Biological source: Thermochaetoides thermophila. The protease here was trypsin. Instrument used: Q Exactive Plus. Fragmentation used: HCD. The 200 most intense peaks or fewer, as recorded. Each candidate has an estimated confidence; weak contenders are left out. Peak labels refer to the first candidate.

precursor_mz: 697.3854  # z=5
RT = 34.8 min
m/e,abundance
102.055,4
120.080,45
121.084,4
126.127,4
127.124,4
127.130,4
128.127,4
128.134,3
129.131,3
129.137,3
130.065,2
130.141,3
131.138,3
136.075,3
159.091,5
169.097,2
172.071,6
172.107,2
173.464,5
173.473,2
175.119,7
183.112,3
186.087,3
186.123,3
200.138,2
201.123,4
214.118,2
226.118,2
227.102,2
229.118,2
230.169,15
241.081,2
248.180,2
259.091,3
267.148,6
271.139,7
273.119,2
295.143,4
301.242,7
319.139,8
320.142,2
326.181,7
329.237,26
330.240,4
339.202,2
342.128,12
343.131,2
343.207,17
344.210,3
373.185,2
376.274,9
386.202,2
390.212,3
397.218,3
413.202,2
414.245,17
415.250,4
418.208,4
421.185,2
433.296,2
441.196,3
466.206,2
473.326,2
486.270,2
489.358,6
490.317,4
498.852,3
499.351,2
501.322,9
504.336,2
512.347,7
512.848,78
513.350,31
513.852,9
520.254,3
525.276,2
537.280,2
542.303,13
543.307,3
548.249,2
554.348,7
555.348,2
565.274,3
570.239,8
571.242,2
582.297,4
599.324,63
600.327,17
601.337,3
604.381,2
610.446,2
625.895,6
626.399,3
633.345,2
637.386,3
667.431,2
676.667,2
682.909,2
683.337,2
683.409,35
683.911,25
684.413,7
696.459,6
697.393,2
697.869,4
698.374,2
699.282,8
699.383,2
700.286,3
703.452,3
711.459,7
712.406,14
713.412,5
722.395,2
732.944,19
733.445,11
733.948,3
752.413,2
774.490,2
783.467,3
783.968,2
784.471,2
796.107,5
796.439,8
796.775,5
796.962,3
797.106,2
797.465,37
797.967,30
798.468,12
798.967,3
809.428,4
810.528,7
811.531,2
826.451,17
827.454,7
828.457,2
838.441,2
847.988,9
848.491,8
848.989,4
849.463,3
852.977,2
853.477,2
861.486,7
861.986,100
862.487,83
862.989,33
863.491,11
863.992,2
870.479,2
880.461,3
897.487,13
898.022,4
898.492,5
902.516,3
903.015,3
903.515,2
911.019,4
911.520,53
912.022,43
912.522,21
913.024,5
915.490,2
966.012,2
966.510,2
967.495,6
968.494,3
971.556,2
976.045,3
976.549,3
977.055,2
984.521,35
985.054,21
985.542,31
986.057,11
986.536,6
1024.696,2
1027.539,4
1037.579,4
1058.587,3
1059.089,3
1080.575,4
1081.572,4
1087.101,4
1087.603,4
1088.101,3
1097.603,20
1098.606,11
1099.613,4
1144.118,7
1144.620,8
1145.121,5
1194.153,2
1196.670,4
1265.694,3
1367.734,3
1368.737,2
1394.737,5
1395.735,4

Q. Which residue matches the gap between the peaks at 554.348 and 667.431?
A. A residue mass of 113.084, that of leucine or isoleucine (L/I), matches the observed gap of 113.083.

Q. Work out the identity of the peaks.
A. 175.119: y_1 +R, 343.207: y_3 +PA, 172.107: y_3^2+, 414.245: y_4 +A, 542.303: y_5 +Q, 599.324: y_6 +G, 712.406: y_7 +L, 826.451: y_8 +N, 897.487: y_9 +A, 984.521: y_10 +S, 1097.603: y_11 +L, 1196.670: y_12 +V, 1367.734: y_14 +GN, 329.237: b_1 +[+229.1629]-V, 554.348: b_3 +PQ, 667.431: b_4 +I, 1024.696: b_5 +K[+229.1629], 512.848: b_5^2+, 625.895: b_7^2+ +PE, 683.409: b_8^2+ +D, 732.944: b_9^2+ +V, 797.465: b_10^2+ +E, 861.986: b_11^2+ +E, 911.520: b_12^2+ +V, 985.054: b_13^2+ +F, 1058.587: b_14^2+ +F, 1087.101: b_15^2+ +G, 1144.118: b_16^2+ +N, 326.181: y_3-NH3, 397.218: y_4-NH3, 525.276: y_5-NH3, 582.297: y_6-NH3, 809.428: y_8-NH3, 880.461: y_9-NH3, 967.495: y_10-NH3, 1080.575: y_11-NH3, 504.336: b_5-NH3^2+, 852.977: b_11-H2O^2+, 902.516: b_12-H2O^2+, 976.045: b_13-H2O^2+, 301.242: a_1, 169.097: internal AP, 172.071: internal GN, 183.112: internal LS-H2O, 186.087: internal AN, 186.123: internal NV-CO, 201.123: internal LS, 214.118: internal NV, 226.118: internal PQ, 227.102: internal PE, 229.118: internal VE, 241.081: internal EE-H2O, 259.091: internal EE, 267.148: internal FF-CO, 271.139: internal GNV, 273.119: internal SAN, 295.143: internal FF, 319.139: internal FGN, 339.202: internal PQI, 342.128: internal PED, 386.202: internal LSAN, 418.208: internal FGNV, 441.196: internal PEDV, 466.206: internal FFGN, 570.239: internal PEDVE, 696.459: internal PQIK[+229.1629], 699.282: internal PEDVEE, 699.383: internal K[+229.1629]PED, 102.055: Imm-E, 120.080: Imm-F, 230.169: intact tag, 126.127: reporter ion, 127.124: reporter ion, 127.130: reporter ion, 128.127: reporter ion, 128.134: reporter ion, 129.131: reporter ion, 129.137: reporter ion, 130.141: reporter ion, 131.138: reporter ion, 121.084: Imm-F M+1, 320.142: internal FGN M+1, 330.240: b_1 M+1, 343.131: internal PED M+1, 344.210: y_3 M+1, 415.250: y_4 M+1, 513.350: b_5^2+ M+1, 513.852: b_5^2+ M+2, 543.307: y_5 M+1, 555.348: b_3 M+1, 571.242: internal PEDVE M+1, 600.327: y_6 M+1, 626.399: b_7^2+ M+1, 683.911: b_8^2+ M+1, 684.413: b_8^2+ M+2, 700.286: internal PEDVEE M+1, 713.412: y_7 M+1, 733.445: b_9^2+ M+1, 733.948: b_9^2+ M+2, 797.967: b_10^2+ M+1, 798.468: b_10^2+ M+2, 798.967: b_10^2+ M+3, 827.454: y_8 M+1, 828.457: y_8 M+2, 853.477: b_11-H2O^2+ M+1, 862.487: b_11^2+ M+1, 862.989: b_11^2+ M+2, 863.491: b_11^2+ M+3, 898.492: y_9 M+1, 903.015: b_12-H2O^2+ M+1, 903.515: b_12-H2O^2+ M+2, 912.022: b_12^2+ M+1, 912.522: b_12^2+ M+2, 913.024: b_12^2+ M+3, 968.494: y_10-NH3 M+1, 976.549: b_13-H2O^2+ M+1, 977.055: b_13-H2O^2+ M+2, 1059.089: b_14^2+ M+1, 1081.572: y_11-NH3 M+1, 1087.603: b_15^2+ M+1, 1088.101: b_15^2+ M+2, 1098.606: y_11 M+1, 1099.613: y_11 M+2, 1144.620: b_16^2+ M+1, 1145.121: b_16^2+ M+2, 1368.737: y_14 M+1

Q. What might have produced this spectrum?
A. [+229.1629]-VPQIK[+229.1629]PEDVEEVFFGNVLSANLGQAPAR (firm)

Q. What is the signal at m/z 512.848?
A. Ion b_5^2+ is the peak at m/z 512.848: the first 5 residues (VPQIK), charge 2+.